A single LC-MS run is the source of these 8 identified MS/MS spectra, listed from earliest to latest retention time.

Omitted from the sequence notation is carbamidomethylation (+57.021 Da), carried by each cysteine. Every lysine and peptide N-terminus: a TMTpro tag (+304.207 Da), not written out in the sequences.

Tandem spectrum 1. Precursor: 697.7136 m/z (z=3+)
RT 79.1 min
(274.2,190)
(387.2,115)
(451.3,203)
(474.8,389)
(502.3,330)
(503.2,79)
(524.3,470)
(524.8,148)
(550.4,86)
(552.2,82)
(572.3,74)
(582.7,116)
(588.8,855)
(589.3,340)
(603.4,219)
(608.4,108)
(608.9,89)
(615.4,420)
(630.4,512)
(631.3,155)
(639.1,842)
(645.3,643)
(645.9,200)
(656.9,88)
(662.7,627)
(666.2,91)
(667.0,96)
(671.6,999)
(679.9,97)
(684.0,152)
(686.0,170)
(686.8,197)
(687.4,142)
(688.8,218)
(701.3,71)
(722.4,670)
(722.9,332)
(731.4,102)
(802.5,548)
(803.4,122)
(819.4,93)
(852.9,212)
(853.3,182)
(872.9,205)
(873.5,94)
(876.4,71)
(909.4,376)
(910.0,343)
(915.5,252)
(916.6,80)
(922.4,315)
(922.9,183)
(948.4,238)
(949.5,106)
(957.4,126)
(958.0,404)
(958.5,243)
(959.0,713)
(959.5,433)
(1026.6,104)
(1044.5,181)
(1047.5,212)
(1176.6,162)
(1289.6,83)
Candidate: QVASEEVELTAQDLVR [near certain, 99%]
Formula: C83[13C]7H152N22[15N]2O32; Organism: Streptomyces formicae; Precursor neutral mass: 2090.119 Da
Peaks accounted for:
(274.2,190) = y2
(387.2,115) = y3
(451.3,203) = ?
(474.8,389) = ?
(502.3,330) = y4
(503.2,79) = y4 13C
(524.3,470) = ?
(524.8,148) = ?
(550.4,86) = ?
(552.2,82) = ?
(572.3,74) = y10++
(582.7,116) = ?
(588.8,855) = b8++
(589.3,340) = ?
(603.4,219) = b3
(608.4,108) = ?
(608.9,89) = ?
(615.4,420) = ?
(630.4,512) = y5
(631.3,155) = y5 13C
(639.1,842) = ?
(645.3,643) = b9++
(645.9,200) = ?
(656.9,88) = ?
(662.7,627) = ?
(666.2,91) = ?
(667.0,96) = ?
(671.6,999) = ?
(679.9,97) = ?
(684.0,152) = ?
(686.0,170) = ?
(686.8,197) = ?
(687.4,142) = ?
(688.8,218) = ?
(701.3,71) = ?
(722.4,670) = b11-H2O++
(722.9,332) = ?
(731.4,102) = b11++
(802.5,548) = y7
(803.4,122) = y7 13C
(819.4,93) = b5
(852.9,212) = b13++
(853.3,182) = ?
(872.9,205) = ?
(873.5,94) = ?
(876.4,71) = ?
(909.4,376) = b14++
(910.0,343) = ?
(915.5,252) = y8
(916.6,80) = y8 13C
(922.4,315) = ?
(922.9,183) = ?
(948.4,238) = b6
(949.5,106) = b6 13C
(957.4,126) = ?
(958.0,404) = ?
(958.5,243) = ?
(959.0,713) = b15++
(959.5,433) = ?
(1026.6,104) = y9-H2O
(1044.5,181) = y9
(1047.5,212) = b7
(1176.6,162) = b8
(1289.6,83) = b9

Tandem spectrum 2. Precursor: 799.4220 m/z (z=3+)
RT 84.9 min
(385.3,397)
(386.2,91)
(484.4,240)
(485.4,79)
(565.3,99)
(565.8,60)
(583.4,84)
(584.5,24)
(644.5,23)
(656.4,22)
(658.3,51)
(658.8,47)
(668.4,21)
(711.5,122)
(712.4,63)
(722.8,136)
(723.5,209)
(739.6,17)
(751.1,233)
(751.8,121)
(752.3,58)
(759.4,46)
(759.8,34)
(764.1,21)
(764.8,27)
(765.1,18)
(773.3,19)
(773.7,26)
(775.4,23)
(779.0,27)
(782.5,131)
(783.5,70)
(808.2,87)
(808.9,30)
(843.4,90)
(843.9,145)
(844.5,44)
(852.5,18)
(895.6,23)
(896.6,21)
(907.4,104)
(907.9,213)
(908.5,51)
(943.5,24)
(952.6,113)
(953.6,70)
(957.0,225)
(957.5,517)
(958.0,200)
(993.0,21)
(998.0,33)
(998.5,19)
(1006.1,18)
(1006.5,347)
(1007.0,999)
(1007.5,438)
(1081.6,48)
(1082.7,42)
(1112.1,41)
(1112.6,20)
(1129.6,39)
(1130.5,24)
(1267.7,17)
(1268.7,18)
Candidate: HDVTDEQWEGLAQVVPLR [near certain, 99%]
Formula: C100[13C]7H167N27[15N]2O33; Organism: Streptomyces formicae; Precursor neutral mass: 2395.244 Da
Peaks accounted for:
(385.3,397) = y3
(386.2,91) = y3 13C
(484.4,240) = y4
(485.4,79) = y4 13C
(565.3,99) = b7++
(565.8,60) = ?
(583.4,84) = y5
(584.5,24) = y5 13C
(644.5,23) = ?
(656.4,22) = b3
(658.3,51) = b8++
(658.8,47) = ?
(668.4,21) = ?
(711.5,122) = y6
(712.4,63) = y6 13C
(722.8,136) = b9++
(723.5,209) = ?
(739.6,17) = ?
(751.1,233) = ?
(751.8,121) = b10++
(752.3,58) = ?
(759.4,46) = ?
(759.8,34) = ?
(764.1,21) = ?
(764.8,27) = ?
(765.1,18) = ?
(773.3,19) = ?
(773.7,26) = ?
(775.4,23) = ?
(779.0,27) = ?
(782.5,131) = y7
(783.5,70) = y7 13C
(808.2,87) = b11++
(808.9,30) = ?
(843.4,90) = b12++
(843.9,145) = ?
(844.5,44) = ?
(852.5,18) = ?
(895.6,23) = y8
(896.6,21) = ?
(907.4,104) = ?
(907.9,213) = b13++
(908.5,51) = ?
(943.5,24) = ?
(952.6,113) = y9
(953.6,70) = y9 13C
(957.0,225) = ?
(957.5,517) = b14++
(958.0,200) = ?
(993.0,21) = ?
(998.0,33) = ?
(998.5,19) = ?
(1006.1,18) = ?
(1006.5,347) = b15++
(1007.0,999) = ?
(1007.5,438) = ?
(1081.6,48) = y10
(1082.7,42) = y10 13C
(1112.1,41) = ?
(1112.6,20) = b7-NH3
(1129.6,39) = b7
(1130.5,24) = b7 13C
(1267.7,17) = y11
(1268.7,18) = ?

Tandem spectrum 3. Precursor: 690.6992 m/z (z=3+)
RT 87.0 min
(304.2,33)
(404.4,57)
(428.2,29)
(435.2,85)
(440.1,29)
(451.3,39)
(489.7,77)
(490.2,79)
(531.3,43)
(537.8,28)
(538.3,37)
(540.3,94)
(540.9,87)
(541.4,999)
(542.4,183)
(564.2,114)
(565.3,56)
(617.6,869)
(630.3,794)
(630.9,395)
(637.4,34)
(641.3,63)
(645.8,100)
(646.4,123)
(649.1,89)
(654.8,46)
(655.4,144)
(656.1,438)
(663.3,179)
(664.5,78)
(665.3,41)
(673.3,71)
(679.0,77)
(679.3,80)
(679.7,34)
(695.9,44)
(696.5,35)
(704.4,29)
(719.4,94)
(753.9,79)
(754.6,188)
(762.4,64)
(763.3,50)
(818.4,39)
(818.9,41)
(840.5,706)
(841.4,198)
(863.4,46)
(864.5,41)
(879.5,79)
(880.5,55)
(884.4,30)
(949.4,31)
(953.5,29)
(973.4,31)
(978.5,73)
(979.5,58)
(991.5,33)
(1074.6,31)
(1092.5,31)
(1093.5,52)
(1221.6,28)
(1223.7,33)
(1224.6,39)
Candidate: IFEGGAVTQTVVEMER [very likely, 90%]
Formula: C84[13C]7H149N21[15N]2O29S; Organism: Streptomyces formicae; Precursor neutral mass: 2069.076 Da
Peaks accounted for:
(304.2,33) = y2
(404.4,57) = ?
(428.2,29) = ?
(435.2,85) = y3
(440.1,29) = ?
(451.3,39) = ?
(489.7,77) = ?
(490.2,79) = ?
(531.3,43) = ?
(537.8,28) = ?
(538.3,37) = ?
(540.3,94) = b8++
(540.9,87) = ?
(541.4,999) = ?
(542.4,183) = ?
(564.2,114) = y4
(565.3,56) = ?
(617.6,869) = ?
(630.3,794) = ?
(630.9,395) = ?
(637.4,34) = ?
(641.3,63) = ?
(645.8,100) = b10-H2O++
(646.4,123) = ?
(649.1,89) = ?
(654.8,46) = b10++
(655.4,144) = ?
(656.1,438) = ?
(663.3,179) = y5
(664.5,78) = y5 13C
(665.3,41) = ?
(673.3,71) = ?
(679.0,77) = ?
(679.3,80) = ?
(679.7,34) = ?
(695.9,44) = ?
(696.5,35) = ?
(704.4,29) = b11++
(719.4,94) = ?
(753.9,79) = ?
(754.6,188) = ?
(762.4,64) = y6
(763.3,50) = ?
(818.4,39) = ?
(818.9,41) = ?
(840.5,706) = ?
(841.4,198) = ?
(863.4,46) = y7
(864.5,41) = ?
(879.5,79) = b6
(880.5,55) = b6 13C
(884.4,30) = ?
(949.4,31) = ?
(953.5,29) = ?
(973.4,31) = ?
(978.5,73) = b7
(979.5,58) = b7 13C
(991.5,33) = y8
(1074.6,31) = ?
(1092.5,31) = y9
(1093.5,52) = ?
(1221.6,28) = ?
(1223.7,33) = ?
(1224.6,39) = ?

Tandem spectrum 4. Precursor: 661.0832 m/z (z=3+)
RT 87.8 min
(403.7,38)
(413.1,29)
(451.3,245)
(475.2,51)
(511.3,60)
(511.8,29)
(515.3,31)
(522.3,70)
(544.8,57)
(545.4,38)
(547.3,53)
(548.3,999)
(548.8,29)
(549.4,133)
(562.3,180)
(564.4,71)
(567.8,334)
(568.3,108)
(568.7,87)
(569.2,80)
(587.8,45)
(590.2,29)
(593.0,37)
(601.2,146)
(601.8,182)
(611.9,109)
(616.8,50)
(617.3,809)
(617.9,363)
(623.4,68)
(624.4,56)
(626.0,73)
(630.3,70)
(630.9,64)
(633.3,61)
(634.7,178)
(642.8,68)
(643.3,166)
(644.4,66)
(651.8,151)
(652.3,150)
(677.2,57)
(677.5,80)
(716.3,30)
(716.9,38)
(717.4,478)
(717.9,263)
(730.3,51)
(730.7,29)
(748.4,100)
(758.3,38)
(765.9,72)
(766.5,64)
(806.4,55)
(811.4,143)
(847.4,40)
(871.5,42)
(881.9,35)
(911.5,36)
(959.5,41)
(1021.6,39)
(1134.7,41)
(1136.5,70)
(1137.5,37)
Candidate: GLPAPAPLLVAEPK [near certain, 99%]
Formula: C81[13C]14H159N17[15N]4O23; Organism: Streptomyces formicae; Precursor neutral mass: 1980.228 Da
Peaks accounted for:
(403.7,38) = ?
(413.1,29) = ?
(451.3,245) = y1
(475.2,51) = b2
(511.3,60) = b8++
(511.8,29) = ?
(515.3,31) = ?
(522.3,70) = ?
(544.8,57) = ?
(545.4,38) = ?
(547.3,53) = ?
(548.3,999) = y2
(548.8,29) = ?
(549.4,133) = ?
(562.3,180) = ?
(564.4,71) = ?
(567.8,334) = b9++
(568.3,108) = ?
(568.7,87) = ?
(569.2,80) = ?
(587.8,45) = ?
(590.2,29) = ?
(593.0,37) = ?
(601.2,146) = ?
(601.8,182) = ?
(611.9,109) = ?
(616.8,50) = ?
(617.3,809) = b10++
(617.9,363) = ?
(623.4,68) = ?
(624.4,56) = ?
(626.0,73) = ?
(630.3,70) = ?
(630.9,64) = ?
(633.3,61) = ?
(634.7,178) = ?
(642.8,68) = ?
(643.3,166) = b4
(644.4,66) = b4 13C
(651.8,151) = ?
(652.3,150) = ?
(677.2,57) = ?
(677.5,80) = y3
(716.3,30) = ?
(716.9,38) = ?
(717.4,478) = b12++
(717.9,263) = ?
(730.3,51) = ?
(730.7,29) = ?
(748.4,100) = y4
(758.3,38) = ?
(765.9,72) = ?
(766.5,64) = ?
(806.4,55) = ?
(811.4,143) = b6
(847.4,40) = y5
(871.5,42) = ?
(881.9,35) = ?
(911.5,36) = ?
(959.5,41) = ?
(1021.6,39) = b8
(1134.7,41) = b9
(1136.5,70) = ?
(1137.5,37) = ?

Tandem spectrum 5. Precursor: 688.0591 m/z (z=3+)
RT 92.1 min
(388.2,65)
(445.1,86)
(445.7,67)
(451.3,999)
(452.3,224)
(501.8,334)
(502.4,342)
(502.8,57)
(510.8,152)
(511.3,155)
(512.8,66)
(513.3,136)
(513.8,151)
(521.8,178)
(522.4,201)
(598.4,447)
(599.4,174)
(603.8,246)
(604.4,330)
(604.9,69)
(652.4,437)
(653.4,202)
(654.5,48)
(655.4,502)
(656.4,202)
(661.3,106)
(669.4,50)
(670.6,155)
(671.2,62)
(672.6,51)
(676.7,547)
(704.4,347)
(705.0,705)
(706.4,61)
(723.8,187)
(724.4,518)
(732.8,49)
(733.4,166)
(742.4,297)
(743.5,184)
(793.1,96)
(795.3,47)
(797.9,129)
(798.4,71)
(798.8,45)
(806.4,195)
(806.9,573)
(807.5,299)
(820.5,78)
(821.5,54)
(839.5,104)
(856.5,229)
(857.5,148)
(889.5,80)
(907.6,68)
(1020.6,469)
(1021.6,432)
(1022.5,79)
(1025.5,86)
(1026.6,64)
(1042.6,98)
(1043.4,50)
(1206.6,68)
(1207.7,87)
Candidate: AYIPASIWNSGFK [near certain, 99%]
Formula: C86[13C]14H150N18[15N]4O24; Precursor neutral mass: 2061.155 Da
Peaks accounted for:
(388.2,65) = ?
(445.1,86) = ?
(445.7,67) = ?
(451.3,999) = y1
(452.3,224) = y1 13C
(501.8,334) = b7-H2O++
(502.4,342) = ?
(502.8,57) = ?
(510.8,152) = b7++
(511.3,155) = ?
(512.8,66) = y6-H2O++
(513.3,136) = ?
(513.8,151) = ?
(521.8,178) = y6++
(522.4,201) = ?
(598.4,447) = y2
(599.4,174) = y2 13C
(603.8,246) = b8++
(604.4,330) = ?
(604.9,69) = ?
(652.4,437) = b3
(653.4,202) = b3 13C
(654.5,48) = ?
(655.4,502) = y3
(656.4,202) = y3 13C
(661.3,106) = b9++
(669.4,50) = ?
(670.6,155) = ?
(671.2,62) = ?
(672.6,51) = ?
(676.7,547) = ?
(704.4,347) = b10++
(705.0,705) = ?
(706.4,61) = ?
(723.8,187) = ?
(724.4,518) = ?
(732.8,49) = b11++
(733.4,166) = ?
(742.4,297) = y4
(743.5,184) = y4 13C
(793.1,96) = ?
(795.3,47) = ?
(797.9,129) = ?
(798.4,71) = ?
(798.8,45) = ?
(806.4,195) = b12++
(806.9,573) = ?
(807.5,299) = ?
(820.5,78) = b5
(821.5,54) = b5 13C
(839.5,104) = y5-NH3
(856.5,229) = y5
(857.5,148) = y5 13C
(889.5,80) = b6-H2O
(907.6,68) = b6
(1020.6,469) = b7
(1021.6,432) = ?
(1022.5,79) = ?
(1025.5,86) = y6-NH3
(1026.6,64) = y6-NH3 13C
(1042.6,98) = y6
(1043.4,50) = y6 13C
(1206.6,68) = b8
(1207.7,87) = ?

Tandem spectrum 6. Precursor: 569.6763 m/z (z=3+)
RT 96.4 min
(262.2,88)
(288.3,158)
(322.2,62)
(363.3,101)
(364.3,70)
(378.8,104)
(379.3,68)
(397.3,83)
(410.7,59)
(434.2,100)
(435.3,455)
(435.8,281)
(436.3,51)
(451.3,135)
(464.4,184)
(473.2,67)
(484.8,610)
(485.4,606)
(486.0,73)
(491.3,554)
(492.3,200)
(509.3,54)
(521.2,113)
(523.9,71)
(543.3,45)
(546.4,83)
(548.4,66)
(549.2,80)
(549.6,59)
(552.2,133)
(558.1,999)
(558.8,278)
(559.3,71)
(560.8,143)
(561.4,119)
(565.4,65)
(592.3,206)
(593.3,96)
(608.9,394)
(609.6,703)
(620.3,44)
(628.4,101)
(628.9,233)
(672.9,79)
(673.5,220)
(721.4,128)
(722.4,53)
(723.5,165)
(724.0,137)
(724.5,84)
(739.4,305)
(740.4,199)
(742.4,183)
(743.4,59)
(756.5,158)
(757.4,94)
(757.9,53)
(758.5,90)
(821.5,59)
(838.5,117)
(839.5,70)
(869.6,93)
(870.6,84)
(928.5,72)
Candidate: GLAPLIVFTGATSR [near certain, 99%]
Formula: C72[13C]7H132N18[15N]2O21; Organism: Streptomyces formicae; Precursor neutral mass: 1706.007 Da
Peaks accounted for:
(262.2,88) = y2
(288.3,158) = ?
(322.2,62) = ?
(363.3,101) = y3
(364.3,70) = ?
(378.8,104) = ?
(379.3,68) = ?
(397.3,83) = ?
(410.7,59) = ?
(434.2,100) = y4
(435.3,455) = b6++
(435.8,281) = ?
(436.3,51) = ?
(451.3,135) = ?
(464.4,184) = ?
(473.2,67) = y5-H2O
(484.8,610) = b7++
(485.4,606) = ?
(486.0,73) = ?
(491.3,554) = y5
(492.3,200) = y5 13C
(509.3,54) = ?
(521.2,113) = ?
(523.9,71) = ?
(543.3,45) = ?
(546.4,83) = b3
(548.4,66) = ?
(549.2,80) = ?
(549.6,59) = ?
(552.2,133) = ?
(558.1,999) = ?
(558.8,278) = ?
(559.3,71) = ?
(560.8,143) = ?
(561.4,119) = ?
(565.4,65) = ?
(592.3,206) = y6
(593.3,96) = y6 13C
(608.9,394) = b9++
(609.6,703) = ?
(620.3,44) = ?
(628.4,101) = ?
(628.9,233) = ?
(672.9,79) = ?
(673.5,220) = ?
(721.4,128) = ?
(722.4,53) = ?
(723.5,165) = b12++
(724.0,137) = ?
(724.5,84) = ?
(739.4,305) = y7
(740.4,199) = ?
(742.4,183) = ?
(743.4,59) = ?
(756.5,158) = b5
(757.4,94) = b5 13C
(757.9,53) = ?
(758.5,90) = ?
(821.5,59) = y8-NH3
(838.5,117) = y8
(839.5,70) = y8 13C
(869.6,93) = b6
(870.6,84) = ?
(928.5,72) = ?

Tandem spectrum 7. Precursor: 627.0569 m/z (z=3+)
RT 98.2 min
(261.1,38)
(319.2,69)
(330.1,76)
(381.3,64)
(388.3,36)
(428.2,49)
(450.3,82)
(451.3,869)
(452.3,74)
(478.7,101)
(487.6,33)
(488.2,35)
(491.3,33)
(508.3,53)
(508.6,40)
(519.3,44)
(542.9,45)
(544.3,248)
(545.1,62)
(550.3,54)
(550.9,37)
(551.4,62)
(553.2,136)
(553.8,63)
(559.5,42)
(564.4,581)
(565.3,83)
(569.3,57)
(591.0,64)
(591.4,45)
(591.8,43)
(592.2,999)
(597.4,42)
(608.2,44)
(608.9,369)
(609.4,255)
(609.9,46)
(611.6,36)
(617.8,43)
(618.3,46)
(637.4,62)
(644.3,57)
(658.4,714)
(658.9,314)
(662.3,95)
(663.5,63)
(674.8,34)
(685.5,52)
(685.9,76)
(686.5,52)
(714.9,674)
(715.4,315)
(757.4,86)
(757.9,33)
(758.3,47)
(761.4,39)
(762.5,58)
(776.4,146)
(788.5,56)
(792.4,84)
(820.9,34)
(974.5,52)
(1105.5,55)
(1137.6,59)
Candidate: LPTATWIEVIK [near certain, 98%]
Formula: C77[13C]14H149N15[15N]4O22; Organism: Streptomyces formicae; Precursor neutral mass: 1878.149 Da
Peaks accounted for:
(261.1,38) = ?
(319.2,69) = ?
(330.1,76) = ?
(381.3,64) = ?
(388.3,36) = ?
(428.2,49) = ?
(450.3,82) = ?
(451.3,869) = y1
(452.3,74) = y1 13C
(478.7,101) = b6-H2O++
(487.6,33) = ?
(488.2,35) = ?
(491.3,33) = ?
(508.3,53) = ?
(508.6,40) = ?
(519.3,44) = ?
(542.9,45) = ?
(544.3,248) = b7++
(545.1,62) = ?
(550.3,54) = ?
(550.9,37) = ?
(551.4,62) = ?
(553.2,136) = ?
(553.8,63) = ?
(559.5,42) = ?
(564.4,581) = y2
(565.3,83) = y2 13C
(569.3,57) = ?
(591.0,64) = ?
(591.4,45) = ?
(591.8,43) = ?
(592.2,999) = ?
(597.4,42) = ?
(608.2,44) = ?
(608.9,369) = b8++
(609.4,255) = ?
(609.9,46) = ?
(611.6,36) = ?
(617.8,43) = ?
(618.3,46) = ?
(637.4,62) = ?
(644.3,57) = ?
(658.4,714) = b9++
(658.9,314) = ?
(662.3,95) = ?
(663.5,63) = ?
(674.8,34) = ?
(685.5,52) = ?
(685.9,76) = ?
(686.5,52) = ?
(714.9,674) = b10++
(715.4,315) = ?
(757.4,86) = ?
(757.9,33) = ?
(758.3,47) = ?
(761.4,39) = ?
(762.5,58) = ?
(776.4,146) = ?
(788.5,56) = b5
(792.4,84) = y4
(820.9,34) = ?
(974.5,52) = b6
(1105.5,55) = ?
(1137.6,59) = ?

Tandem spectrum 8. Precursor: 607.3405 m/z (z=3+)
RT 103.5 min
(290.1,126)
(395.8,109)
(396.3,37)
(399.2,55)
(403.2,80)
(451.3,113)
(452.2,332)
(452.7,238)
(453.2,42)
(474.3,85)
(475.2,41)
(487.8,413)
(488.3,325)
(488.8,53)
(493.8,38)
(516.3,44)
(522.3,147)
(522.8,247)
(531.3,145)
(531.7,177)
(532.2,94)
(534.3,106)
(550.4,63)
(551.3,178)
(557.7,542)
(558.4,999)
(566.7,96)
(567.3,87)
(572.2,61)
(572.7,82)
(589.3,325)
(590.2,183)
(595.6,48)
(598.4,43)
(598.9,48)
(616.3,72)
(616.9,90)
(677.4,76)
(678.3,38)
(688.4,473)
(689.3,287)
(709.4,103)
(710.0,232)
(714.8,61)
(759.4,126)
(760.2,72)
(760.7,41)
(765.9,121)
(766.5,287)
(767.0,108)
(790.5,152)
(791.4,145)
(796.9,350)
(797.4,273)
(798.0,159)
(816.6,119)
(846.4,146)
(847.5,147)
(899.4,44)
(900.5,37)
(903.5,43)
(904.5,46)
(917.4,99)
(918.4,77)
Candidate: AATEIIASAVDALDR [near certain, 99%]
Formula: C72[13C]7H135N19[15N]2O27; Organism: Streptomyces formicae; Precursor neutral mass: 1819.000 Da
Peaks accounted for:
(290.1,126) = y2
(395.8,109) = ?
(396.3,37) = ?
(399.2,55) = ?
(403.2,80) = y3
(451.3,113) = ?
(452.2,332) = ?
(452.7,238) = ?
(453.2,42) = ?
(474.3,85) = y4
(475.2,41) = ?
(487.8,413) = b7++
(488.3,325) = ?
(488.8,53) = ?
(493.8,38) = ?
(516.3,44) = ?
(522.3,147) = b8-H2O++
(522.8,247) = ?
(531.3,145) = b8++
(531.7,177) = ?
(532.2,94) = ?
(534.3,106) = ?
(550.4,63) = ?
(551.3,178) = ?
(557.7,542) = b9-H2O++
(558.4,999) = ?
(566.7,96) = b9++
(567.3,87) = ?
(572.2,61) = ?
(572.7,82) = ?
(589.3,325) = y5
(590.2,183) = ?
(595.6,48) = ?
(598.4,43) = ?
(598.9,48) = ?
(616.3,72) = b10++
(616.9,90) = ?
(677.4,76) = b4
(678.3,38) = b4 13C
(688.4,473) = y6
(689.3,287) = ?
(709.4,103) = b12++
(710.0,232) = ?
(714.8,61) = ?
(759.4,126) = y7
(760.2,72) = y7 13C
(760.7,41) = ?
(765.9,121) = b13++
(766.5,287) = ?
(767.0,108) = ?
(790.5,152) = b5
(791.4,145) = ?
(796.9,350) = ?
(797.4,273) = ?
(798.0,159) = ?
(816.6,119) = ?
(846.4,146) = y8
(847.5,147) = ?
(899.4,44) = y9-H2O
(900.5,37) = ?
(903.5,43) = b6
(904.5,46) = ?
(917.4,99) = y9
(918.4,77) = ?

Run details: The sample comes from Streptomyces formicae. Proteins were subjected to digestion with trypsin. Spectra were acquired by CID fragmentation; the instrument was Orbitrap Eclipse. Fragment masses are of low resolution, good to about 0.5 m/z.